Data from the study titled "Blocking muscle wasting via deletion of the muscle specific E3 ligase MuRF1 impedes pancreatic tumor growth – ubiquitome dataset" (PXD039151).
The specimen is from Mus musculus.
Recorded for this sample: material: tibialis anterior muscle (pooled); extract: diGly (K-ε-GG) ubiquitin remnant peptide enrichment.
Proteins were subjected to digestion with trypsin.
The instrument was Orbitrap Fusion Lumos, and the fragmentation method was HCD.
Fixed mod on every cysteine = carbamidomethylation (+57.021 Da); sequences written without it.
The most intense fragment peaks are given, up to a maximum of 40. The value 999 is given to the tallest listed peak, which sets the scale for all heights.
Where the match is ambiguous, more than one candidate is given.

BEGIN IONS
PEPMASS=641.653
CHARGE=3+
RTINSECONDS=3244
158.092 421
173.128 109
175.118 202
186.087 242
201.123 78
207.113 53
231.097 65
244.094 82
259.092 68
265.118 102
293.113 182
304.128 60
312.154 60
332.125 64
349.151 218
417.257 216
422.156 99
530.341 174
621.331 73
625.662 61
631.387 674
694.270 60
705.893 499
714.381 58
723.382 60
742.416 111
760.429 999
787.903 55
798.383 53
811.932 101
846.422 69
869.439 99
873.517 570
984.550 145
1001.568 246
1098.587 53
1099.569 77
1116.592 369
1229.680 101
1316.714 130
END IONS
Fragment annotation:
mz,ion
175.12,y1 +R
417.26,y2 +K(+114.04)
530.34,y3 +L
631.39,y4 +T
760.43,y5 +E
873.52,y6 +L
1001.57,y7 +Q
1116.59,y8 +D
1229.68,y9 +L
1316.71,y10 +S
723.38,y11++ +E
787.90,y12++ +E
869.44,y13++ +Y
186.09,b2 +NA
349.15,b3 +Y
694.27,b6 +EES
742.42,y5-H2O
984.55,y7-NH3
1098.59,y8-H2O
1099.57,y8-NH3
714.38,y11-H2O++
332.13,b3-NH3
158.09,a2
173.13,SL-CO internal
201.12,SL internal
231.10,ET internal
244.09,DQ internal
259.09,EE internal
265.12,YE-CO internal
293.11,YE internal
422.16,YEE internal
Shortlist:
1) NAYEESLDQLETLK(+114.04)R (99%)
Share of listed intensity explained: 86%; Backbone bonds with an ion: 13 of 14; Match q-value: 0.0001; Measured neutral mass: 1921.937 Da